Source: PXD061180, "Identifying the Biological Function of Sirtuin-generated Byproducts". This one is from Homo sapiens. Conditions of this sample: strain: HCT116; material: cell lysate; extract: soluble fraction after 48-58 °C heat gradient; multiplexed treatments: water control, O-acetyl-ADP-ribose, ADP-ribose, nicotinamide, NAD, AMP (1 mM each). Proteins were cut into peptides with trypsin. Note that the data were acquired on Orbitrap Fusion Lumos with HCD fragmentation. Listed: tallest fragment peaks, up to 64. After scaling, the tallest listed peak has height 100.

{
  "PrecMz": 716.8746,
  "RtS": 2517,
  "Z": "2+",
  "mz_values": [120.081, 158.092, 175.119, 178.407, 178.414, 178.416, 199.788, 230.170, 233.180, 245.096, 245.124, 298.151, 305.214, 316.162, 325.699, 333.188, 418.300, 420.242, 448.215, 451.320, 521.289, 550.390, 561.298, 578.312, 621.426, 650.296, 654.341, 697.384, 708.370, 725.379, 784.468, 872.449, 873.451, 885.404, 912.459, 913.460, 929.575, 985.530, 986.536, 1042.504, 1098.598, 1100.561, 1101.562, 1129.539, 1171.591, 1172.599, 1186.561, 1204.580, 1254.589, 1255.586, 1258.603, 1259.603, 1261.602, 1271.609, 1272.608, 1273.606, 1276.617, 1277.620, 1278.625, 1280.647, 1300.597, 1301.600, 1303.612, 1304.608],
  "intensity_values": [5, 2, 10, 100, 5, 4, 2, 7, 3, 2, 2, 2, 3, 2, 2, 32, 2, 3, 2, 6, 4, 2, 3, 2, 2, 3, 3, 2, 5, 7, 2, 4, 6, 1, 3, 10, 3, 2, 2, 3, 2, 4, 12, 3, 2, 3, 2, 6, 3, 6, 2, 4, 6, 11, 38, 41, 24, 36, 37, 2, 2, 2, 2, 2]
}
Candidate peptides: {"[+304.2071]-SEGFFLDASR": 0.99}
Mods: a TMTpro tag on the N-terminus; Chemical formula: C58[13C]7H98N14[15N]2O20; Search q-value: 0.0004; Protein match: FGFR1 oncogene partner 2 (FGFR1OP2, Q9NVK5); Residues: 141-150; Precursor neutral mass: 1431.735 Da; Residues the ladder does not order: S1-E2
Fragment assignments: y1 = 175.12, y3 = 333.19, y4 = 448.22, y5 = 561.30, y6 = 708.37, y8 = 912.46, b2 = 521.29, b3 = 578.31, b4 = 725.38, b5 = 872.45, b6 = 985.53, b7 = 1100.56, b8 = 1171.59, y1-NH3 = 158.09, y2-NH3 = 245.12, y3-NH3 = 316.16, a4 = 697.38, Imm-F = 120.08, whole tag = 305.21, b6 isotope = 986.54